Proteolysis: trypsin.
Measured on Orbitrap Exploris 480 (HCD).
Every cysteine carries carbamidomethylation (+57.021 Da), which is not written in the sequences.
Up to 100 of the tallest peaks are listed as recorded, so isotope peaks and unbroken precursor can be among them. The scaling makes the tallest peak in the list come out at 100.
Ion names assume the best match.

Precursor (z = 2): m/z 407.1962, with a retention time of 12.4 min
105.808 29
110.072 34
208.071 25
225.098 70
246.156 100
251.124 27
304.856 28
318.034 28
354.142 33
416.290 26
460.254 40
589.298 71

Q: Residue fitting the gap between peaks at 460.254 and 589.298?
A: Subtraction gives 129.044, which matches the residue mass of glutamate (E) (129.043).

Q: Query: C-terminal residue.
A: Residue: arginine (R).

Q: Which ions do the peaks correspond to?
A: 246.16 (y2 +AR); 460.25 (y4 +VD); 589.30 (y5 +E); 225.10 (b2 +SH); 354.14 (b3 +E); 110.07 (H immonium)

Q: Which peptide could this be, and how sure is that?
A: {"SHEVDAR": "95%"}